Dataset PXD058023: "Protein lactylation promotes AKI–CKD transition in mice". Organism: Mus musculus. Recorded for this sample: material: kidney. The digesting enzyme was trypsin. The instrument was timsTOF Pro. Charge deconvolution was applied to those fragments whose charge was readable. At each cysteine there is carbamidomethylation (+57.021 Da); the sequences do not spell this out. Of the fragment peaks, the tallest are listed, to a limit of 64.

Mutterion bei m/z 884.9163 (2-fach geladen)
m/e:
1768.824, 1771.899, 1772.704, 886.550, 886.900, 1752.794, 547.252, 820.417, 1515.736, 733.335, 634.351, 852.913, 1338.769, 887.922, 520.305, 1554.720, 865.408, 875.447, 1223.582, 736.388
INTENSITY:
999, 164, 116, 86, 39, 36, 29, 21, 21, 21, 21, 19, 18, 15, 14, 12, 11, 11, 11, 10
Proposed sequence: M(+15.99)NAK(+86.04)WDTGENPIYK
Match confidence: uncertain
Neutral mass: 1767.818 Da
Fragment ions: 520.305 y4, 547.252 b4, 634.351 y5, 733.335 b5, 820.417 y7, 852.913 parent-CH4SO^2